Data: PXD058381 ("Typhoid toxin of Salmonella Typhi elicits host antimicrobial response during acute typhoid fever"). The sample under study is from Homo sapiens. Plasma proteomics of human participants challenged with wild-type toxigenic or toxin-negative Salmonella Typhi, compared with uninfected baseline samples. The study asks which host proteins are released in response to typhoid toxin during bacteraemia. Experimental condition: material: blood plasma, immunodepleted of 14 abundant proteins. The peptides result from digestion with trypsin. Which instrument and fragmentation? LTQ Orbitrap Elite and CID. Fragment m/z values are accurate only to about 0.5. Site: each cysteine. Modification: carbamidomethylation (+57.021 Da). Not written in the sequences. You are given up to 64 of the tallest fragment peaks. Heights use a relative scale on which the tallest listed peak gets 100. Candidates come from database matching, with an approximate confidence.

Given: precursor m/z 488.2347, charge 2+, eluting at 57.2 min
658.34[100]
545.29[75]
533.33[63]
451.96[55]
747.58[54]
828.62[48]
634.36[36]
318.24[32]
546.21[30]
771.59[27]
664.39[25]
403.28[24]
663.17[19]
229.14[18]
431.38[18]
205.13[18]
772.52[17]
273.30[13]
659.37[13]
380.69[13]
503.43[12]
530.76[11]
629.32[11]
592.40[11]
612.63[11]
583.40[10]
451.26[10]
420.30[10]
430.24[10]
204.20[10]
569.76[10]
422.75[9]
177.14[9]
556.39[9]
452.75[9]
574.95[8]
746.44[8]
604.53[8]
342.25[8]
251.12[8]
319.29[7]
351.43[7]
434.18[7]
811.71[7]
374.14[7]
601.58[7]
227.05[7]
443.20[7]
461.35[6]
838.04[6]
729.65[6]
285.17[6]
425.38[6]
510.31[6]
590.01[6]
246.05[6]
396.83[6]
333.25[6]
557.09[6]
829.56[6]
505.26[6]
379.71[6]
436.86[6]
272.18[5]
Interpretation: LDSDDPSVK (0.99)
Modified residues: none; Chemical formula: C40H66N10O18; Calculated mass: 974.4557 Da; Precursor error: -0.8 ppm; Share of listed intensity explained: 17%; Bond coverage: 5 of 8; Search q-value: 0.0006; Protein's organism: Homo sapiens; Residues the ladder does not order: L1-D2, S3-D4, V8-K9
Assigned peaks:
229.14: b2
246.05: y2
273.30: y5++
333.25: y3
430.24: y4
545.29: y5
747.58: y7